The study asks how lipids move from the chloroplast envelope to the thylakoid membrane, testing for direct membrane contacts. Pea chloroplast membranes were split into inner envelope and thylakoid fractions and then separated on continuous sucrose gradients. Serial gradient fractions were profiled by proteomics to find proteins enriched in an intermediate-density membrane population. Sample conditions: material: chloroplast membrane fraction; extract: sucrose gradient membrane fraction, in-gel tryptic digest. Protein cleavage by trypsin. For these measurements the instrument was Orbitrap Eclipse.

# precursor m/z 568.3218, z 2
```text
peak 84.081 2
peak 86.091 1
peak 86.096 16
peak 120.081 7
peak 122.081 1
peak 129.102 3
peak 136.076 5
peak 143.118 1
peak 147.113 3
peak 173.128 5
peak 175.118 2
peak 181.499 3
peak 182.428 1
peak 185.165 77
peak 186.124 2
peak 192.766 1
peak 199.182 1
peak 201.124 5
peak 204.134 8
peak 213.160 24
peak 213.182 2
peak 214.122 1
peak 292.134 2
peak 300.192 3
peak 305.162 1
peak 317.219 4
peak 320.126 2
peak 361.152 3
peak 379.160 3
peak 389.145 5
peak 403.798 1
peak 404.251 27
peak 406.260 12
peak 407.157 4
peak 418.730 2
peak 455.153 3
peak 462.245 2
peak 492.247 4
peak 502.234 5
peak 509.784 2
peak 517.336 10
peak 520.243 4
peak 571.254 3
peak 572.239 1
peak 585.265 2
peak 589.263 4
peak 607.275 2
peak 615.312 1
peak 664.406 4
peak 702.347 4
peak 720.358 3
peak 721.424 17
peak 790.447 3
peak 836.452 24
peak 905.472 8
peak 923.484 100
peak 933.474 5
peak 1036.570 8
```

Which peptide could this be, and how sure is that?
{"VLSN[+0.9840]GFISLGK": 0.99}

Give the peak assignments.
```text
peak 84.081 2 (imm K-17)
peak 86.091 1 (n/a)
peak 86.096 16 (imm L/I)
peak 120.081 7 (imm F)
peak 122.081 1 (n/a)
peak 129.102 3 (y1-18)
peak 136.076 5 (n/a)
peak 143.118 1 (n/a)
peak 147.113 3 (y1)
peak 173.128 5 (internal LS-28)
peak 175.118 2 (n/a)
peak 181.499 3 (n/a)
peak 182.428 1 (n/a)
peak 185.165 77 (a2)
peak 186.124 2 (y2-18)
peak 192.766 1 (n/a)
peak 199.182 1 (n/a)
peak 201.124 5 (internal LS)
peak 204.134 8 (y2)
peak 213.160 24 (b2)
peak 213.182 2 (n/a)
peak 214.122 1 (n/a)
peak 292.134 2 (n/a)
peak 300.192 3 (b3)
peak 305.162 1 (n/a)
peak 317.219 4 (y3)
peak 320.126 2 (internal N[+0.9840]GF)
peak 361.152 3 (n/a)
peak 379.160 3 (n/a)
peak 389.145 5 (n/a)
peak 403.798 1 (n/a)
peak 404.251 27 (y4)
peak 406.260 12 (n/a)
peak 407.157 4 (internal SN[+0.9840]GF)
peak 418.730 2 (y8^2+)
peak 455.153 3 (n/a)
peak 462.245 2 (y9^2+)
peak 492.247 4 (n/a)
peak 502.234 5 (n/a)
peak 509.784 2 (y10-18^2+)
peak 517.336 10 (y5)
peak 520.243 4 (n/a)
peak 571.254 3 (n/a)
peak 572.239 1 (n/a)
peak 585.265 2 (n/a)
peak 589.263 4 (n/a)
peak 607.275 2 (n/a)
peak 615.312 1 (n/a)
peak 664.406 4 (y6)
peak 702.347 4 (n/a)
peak 720.358 3 (n/a)
peak 721.424 17 (y7)
peak 790.447 3 (n/a)
peak 836.452 24 (y8)
peak 905.472 8 (y9-18)
peak 923.484 100 (y9)
peak 933.474 5 (n/a)
peak 1036.570 8 (y10)
```

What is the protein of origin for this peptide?
Myb-like domain-containing protein (KIW84_054049, A0A9D5AGZ2, Pisum sativum), residues 503 to 513.